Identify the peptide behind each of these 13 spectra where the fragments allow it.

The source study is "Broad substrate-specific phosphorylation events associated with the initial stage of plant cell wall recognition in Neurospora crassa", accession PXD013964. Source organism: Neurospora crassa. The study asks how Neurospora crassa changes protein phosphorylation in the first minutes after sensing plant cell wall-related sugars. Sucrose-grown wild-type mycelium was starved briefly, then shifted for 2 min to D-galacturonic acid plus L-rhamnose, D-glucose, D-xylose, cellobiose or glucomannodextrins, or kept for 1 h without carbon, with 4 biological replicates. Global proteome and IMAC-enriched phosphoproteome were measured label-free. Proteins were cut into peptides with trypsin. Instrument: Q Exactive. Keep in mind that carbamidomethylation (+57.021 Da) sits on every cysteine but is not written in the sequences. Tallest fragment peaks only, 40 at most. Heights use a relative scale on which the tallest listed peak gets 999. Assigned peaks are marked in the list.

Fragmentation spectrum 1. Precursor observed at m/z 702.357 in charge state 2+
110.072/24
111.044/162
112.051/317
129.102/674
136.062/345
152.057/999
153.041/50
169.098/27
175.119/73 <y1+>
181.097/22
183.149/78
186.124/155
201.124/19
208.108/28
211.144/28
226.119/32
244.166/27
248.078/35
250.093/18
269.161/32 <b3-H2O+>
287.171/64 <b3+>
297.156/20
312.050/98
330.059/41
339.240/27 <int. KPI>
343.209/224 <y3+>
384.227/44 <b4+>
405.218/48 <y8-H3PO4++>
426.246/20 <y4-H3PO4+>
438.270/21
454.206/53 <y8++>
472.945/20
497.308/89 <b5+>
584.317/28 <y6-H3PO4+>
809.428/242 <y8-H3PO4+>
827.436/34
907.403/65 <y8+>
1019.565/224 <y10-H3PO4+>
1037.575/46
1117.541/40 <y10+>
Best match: TGKPIPQSAT(ph)PAR - 0.90 / TGKPIPQS(ph)ATPAR - 0.10
Too few site-determining ions to place the modification firmly.
Molecular formula: C57H99N18O21P
Theoretical neutral mass: 1402.6970 Da
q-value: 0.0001
Taxon: Neurospora crassa
Order not fixed by the main ion series: T1-K3, P6-T10, P11-A12

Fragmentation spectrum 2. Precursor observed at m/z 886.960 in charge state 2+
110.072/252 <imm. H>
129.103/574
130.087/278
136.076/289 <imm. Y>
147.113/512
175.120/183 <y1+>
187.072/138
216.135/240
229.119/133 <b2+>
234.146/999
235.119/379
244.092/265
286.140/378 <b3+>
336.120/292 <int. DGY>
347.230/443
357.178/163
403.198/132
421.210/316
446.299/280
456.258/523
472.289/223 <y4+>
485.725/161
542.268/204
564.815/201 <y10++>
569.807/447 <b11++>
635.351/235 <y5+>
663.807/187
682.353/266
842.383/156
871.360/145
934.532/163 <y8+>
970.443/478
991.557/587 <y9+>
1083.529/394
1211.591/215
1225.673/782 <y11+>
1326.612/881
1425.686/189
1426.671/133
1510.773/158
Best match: IDGYVPHGSLVYPLSR - 0.90
Molecular formula: C82H125N21O23
Theoretical neutral mass: 1771.9257 Da
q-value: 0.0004
Taxon: Neurospora crassa
Order not fixed by the main ion series: I1-D2, Y4-V5, S9-V11, P13-S15
Apparently also in the isolation window: DALRPECQLQDVLSK, 2+, precursor 886.45. Ions: 147.113 = y1+, 187.072 = b2+, 234.146 = y2+, 347.230 = y3+, 446.299 = y4+, 456.258 = b4+, 682.353 = b6+, 842.383 = b7+, 970.443 = b8+, 1083.529 = b9+, 1211.591 = b10+, 1326.612 = b11+, 1425.686 = b12+

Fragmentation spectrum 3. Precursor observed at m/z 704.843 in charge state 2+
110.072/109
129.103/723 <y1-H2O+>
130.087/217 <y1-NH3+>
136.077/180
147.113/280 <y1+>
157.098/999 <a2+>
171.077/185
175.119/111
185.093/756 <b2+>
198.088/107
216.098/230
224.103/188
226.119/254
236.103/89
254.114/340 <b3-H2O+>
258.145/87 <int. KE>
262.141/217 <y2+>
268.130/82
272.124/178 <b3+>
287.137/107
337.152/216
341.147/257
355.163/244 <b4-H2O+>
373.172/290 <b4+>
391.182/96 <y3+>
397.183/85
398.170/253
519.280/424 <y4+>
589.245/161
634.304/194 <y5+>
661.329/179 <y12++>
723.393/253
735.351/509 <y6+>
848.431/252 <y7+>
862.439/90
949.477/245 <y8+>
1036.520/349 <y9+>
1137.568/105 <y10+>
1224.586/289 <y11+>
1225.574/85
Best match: SPSTSTITDKEDK - 0.99
Molecular formula: C57H97N15O26
Theoretical neutral mass: 1407.6729 Da
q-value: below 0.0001
Taxon: Neurospora crassa
Order not fixed by the main ion series: none

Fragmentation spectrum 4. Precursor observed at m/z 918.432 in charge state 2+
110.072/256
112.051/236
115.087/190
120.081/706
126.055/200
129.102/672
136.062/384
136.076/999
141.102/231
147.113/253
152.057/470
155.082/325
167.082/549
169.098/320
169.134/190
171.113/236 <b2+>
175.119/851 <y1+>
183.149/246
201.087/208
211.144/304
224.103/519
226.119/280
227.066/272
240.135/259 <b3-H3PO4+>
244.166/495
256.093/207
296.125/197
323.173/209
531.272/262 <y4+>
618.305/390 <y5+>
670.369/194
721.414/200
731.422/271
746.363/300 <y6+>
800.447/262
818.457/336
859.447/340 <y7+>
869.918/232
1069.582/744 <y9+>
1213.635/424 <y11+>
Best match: AVS(ph)PGMGSPILQSPMQR - 0.99
Molecular formula: C74H127N22O26PS2
Theoretical neutral mass: 1834.8471 Da
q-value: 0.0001
Taxon: Neurospora crassa
Order not fixed by the main ion series: A1-V2, S3-M6, G7-S8, P9-I10, P14-Q16

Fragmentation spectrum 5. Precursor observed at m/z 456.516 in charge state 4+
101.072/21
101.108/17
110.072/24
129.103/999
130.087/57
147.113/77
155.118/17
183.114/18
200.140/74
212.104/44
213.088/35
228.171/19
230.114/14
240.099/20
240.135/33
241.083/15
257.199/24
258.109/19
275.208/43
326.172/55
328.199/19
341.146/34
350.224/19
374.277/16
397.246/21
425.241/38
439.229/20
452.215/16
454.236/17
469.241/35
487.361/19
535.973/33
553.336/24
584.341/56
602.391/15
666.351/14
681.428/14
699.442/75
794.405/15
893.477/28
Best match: no reliable match

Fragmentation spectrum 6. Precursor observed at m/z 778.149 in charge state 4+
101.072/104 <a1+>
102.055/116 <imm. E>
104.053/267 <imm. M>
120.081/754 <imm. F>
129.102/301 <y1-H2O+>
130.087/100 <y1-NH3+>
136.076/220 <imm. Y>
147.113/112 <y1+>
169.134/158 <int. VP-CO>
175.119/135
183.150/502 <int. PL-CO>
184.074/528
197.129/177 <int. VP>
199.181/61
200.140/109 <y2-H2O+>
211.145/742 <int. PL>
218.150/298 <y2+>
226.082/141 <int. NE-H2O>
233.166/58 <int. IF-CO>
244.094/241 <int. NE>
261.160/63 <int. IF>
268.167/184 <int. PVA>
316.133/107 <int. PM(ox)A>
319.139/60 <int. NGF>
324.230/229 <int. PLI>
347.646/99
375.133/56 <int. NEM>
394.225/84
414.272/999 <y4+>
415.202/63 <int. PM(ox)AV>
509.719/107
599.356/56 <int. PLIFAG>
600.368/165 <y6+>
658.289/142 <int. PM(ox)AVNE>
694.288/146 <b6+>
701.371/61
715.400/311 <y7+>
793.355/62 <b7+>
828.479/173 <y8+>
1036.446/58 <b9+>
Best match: QYSPM(ox)AVNEMVPLIFAGVNGFLDSVPVAK - 0.90
Molecular formula: C142H221N33O41S2
Theoretical neutral mass: 3108.5664 Da
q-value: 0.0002
Taxon: Neurospora crassa
Order not fixed by the main ion series: Q1-A6, N8-E9, M10-F21, S24-V25, P26-V27

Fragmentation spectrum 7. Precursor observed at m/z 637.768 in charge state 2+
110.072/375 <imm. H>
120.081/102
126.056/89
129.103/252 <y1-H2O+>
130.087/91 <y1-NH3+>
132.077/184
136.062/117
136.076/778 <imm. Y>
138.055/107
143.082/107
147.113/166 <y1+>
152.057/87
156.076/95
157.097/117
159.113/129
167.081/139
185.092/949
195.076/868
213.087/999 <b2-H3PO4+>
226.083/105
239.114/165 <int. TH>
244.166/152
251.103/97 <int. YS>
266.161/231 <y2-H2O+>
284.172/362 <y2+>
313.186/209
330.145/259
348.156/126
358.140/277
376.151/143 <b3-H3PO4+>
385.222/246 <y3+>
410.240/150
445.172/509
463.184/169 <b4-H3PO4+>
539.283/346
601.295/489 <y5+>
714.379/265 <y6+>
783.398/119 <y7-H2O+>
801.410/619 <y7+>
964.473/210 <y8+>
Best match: (ac)-S(ph)TYSLSETHK - 0.60 / (ac)-ST(ph)YSLSETHK - 0.40
Too few site-determining ions to place the modification firmly.
Taxon: Neurospora crassa

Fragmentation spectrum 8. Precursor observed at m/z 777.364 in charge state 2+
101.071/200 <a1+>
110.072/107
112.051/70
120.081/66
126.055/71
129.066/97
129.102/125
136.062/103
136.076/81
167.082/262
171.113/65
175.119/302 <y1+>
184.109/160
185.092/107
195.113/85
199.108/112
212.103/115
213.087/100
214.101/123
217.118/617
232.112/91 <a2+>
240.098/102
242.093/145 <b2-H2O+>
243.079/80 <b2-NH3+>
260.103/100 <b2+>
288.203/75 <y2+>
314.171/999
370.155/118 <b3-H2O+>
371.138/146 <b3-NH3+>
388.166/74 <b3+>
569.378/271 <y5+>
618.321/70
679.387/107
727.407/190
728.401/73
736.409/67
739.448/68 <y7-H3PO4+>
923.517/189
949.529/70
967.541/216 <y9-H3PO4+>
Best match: QMQTPMTS(ph)PLAIR - 0.80 / QMQTPMT(ph)SPLAIR - 0.20
Too few site-determining ions to place the modification firmly.
Taxon: Neurospora crassa

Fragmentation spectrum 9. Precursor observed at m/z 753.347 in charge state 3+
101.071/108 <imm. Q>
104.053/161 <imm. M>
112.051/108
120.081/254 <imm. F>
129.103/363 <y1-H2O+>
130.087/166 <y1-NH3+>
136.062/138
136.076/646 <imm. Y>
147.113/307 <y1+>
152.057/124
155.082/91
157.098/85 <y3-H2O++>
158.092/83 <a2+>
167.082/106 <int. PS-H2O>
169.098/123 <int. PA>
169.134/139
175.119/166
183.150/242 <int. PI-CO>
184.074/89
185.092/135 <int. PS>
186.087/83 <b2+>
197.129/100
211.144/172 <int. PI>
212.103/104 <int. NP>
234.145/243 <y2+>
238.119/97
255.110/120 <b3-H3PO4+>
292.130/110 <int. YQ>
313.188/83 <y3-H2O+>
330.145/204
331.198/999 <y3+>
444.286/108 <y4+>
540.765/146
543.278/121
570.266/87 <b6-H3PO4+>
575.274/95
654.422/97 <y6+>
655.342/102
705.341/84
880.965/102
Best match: NAS(ph)PAFNNAMYQTNPIIPSK - 0.50 / NASPAFNNAMYQT(ph)NPIIPSK - 0.35 / something else - 0.15
Too few site-determining ions to place the modification firmly.
Taxon: Neurospora crassa

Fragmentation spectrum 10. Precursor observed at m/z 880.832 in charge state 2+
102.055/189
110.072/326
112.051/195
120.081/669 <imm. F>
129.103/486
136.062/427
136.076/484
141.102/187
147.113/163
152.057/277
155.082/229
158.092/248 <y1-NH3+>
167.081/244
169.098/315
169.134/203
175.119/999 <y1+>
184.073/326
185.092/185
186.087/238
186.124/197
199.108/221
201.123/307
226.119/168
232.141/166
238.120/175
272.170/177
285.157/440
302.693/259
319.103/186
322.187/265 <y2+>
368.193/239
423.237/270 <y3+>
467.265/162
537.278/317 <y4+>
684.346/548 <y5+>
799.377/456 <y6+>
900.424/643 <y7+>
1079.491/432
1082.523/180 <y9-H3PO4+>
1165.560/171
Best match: (pyro)-QS(ph)SNTS(ph)LTDFNTFR - 0.40 / (pyro)-QSSNT(ph)S(ph)LTDFNTFR - 0.35 / (pyro)-QSS(ph)NTS(ph)LTDFNTFR - 0.25
Too few site-determining ions to place the modification firmly.
Taxon: Neurospora crassa

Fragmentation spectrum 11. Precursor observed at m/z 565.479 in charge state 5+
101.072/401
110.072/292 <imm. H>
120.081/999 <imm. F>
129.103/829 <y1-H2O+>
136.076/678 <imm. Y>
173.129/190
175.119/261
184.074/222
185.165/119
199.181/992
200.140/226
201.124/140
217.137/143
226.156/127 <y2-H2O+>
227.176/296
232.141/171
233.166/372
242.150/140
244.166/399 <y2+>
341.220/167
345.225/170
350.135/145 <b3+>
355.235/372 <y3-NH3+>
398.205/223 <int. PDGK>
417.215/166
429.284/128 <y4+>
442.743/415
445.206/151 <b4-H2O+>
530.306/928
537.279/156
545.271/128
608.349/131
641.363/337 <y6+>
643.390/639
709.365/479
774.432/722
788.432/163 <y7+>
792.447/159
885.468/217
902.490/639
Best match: EGYILFITSDHGNAEEMKFPDGKPK - 0.60 / something else - 0.40

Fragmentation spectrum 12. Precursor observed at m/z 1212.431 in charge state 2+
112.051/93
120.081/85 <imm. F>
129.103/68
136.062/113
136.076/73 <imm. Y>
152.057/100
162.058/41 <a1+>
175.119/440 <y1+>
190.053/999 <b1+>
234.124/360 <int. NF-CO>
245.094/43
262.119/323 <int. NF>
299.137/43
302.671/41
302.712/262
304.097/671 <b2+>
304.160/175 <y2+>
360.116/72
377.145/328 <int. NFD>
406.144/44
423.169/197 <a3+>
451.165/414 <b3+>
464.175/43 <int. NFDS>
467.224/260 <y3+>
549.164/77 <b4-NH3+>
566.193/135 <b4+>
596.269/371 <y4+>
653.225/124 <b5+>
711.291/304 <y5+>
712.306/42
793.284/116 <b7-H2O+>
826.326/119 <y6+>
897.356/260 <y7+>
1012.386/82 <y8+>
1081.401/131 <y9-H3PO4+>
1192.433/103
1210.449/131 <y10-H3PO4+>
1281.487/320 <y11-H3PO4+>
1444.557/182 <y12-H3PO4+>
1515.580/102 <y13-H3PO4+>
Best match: (ac)-M(ox)NFDSGTAYAES(ph)DADDEYER - 0.99
Molecular formula: C96H135N24O46PS
Theoretical neutral mass: 2422.8421 Da
Taxon: Neurospora crassa
Order not fixed by the main ion series: G6-S12

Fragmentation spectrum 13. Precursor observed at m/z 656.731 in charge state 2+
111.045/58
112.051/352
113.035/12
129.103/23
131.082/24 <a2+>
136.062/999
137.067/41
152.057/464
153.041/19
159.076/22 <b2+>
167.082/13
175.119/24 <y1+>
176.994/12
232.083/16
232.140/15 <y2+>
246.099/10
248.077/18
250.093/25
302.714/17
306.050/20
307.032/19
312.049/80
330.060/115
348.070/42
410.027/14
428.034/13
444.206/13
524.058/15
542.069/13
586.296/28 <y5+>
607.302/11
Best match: SAAS(ph)YS(ph)PQEGR - 0.55 / SAASY(ph)S(ph)PQEGR - 0.15 / S(ph)AASYS(ph)PQEGR - 0.10 / something else - 0.20
Too few site-determining ions to place the modification firmly.